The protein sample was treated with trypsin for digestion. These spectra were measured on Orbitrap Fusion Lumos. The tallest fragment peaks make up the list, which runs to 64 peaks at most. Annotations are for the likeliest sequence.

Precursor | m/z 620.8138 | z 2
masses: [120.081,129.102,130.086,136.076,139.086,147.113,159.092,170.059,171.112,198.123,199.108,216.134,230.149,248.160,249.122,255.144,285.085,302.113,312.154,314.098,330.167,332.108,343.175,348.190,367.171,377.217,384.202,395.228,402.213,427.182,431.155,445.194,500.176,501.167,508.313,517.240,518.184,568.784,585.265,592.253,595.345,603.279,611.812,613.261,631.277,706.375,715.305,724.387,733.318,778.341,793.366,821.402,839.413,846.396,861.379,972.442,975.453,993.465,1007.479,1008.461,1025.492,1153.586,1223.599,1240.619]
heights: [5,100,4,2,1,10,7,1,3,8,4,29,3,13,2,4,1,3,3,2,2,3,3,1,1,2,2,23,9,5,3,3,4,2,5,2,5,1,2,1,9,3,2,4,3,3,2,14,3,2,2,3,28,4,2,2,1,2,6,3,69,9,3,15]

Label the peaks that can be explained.
mz,ion
147.113,y1 +K
248.160,y2 +T
395.228,y3 +F
508.313,y4 +I
595.345,y5 +S
724.387,y6 +E
839.413,y7 +D
1025.492,y8 +W
1153.586,y9 +K
216.134,b2 +SK
402.213,b3 +W
517.240,b4 +D
733.318,b6 +ES
846.396,b7 +I
993.465,b8 +F
129.102,y1-H2O
130.086,y1-NH3
230.149,y2-H2O
377.217,y3-H2O
706.375,y6-H2O
821.402,y7-H2O
1007.479,y8-H2O
1008.461,y8-NH3
568.784,y9-NH3++
198.123,b2-H2O
199.108,b2-NH3
384.202,b3-H2O
715.305,b6-H2O
975.453,b8-H2O
611.812,parent-H2O++
1240.619,parent
249.122,internal FT
302.113,internal WD
312.154,internal ESI-H2O
314.098,internal DES-H2O
330.167,internal ESI
332.108,internal DES
348.190,internal SIF
431.155,internal WDE
445.194,internal DESI
518.184,internal WDES
120.081,imm. F
159.092,imm. W

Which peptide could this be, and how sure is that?
1. SKWDESIFTK (near certain)

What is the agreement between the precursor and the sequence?
theoretical_mz=620.8141; error=-0.4 ppm.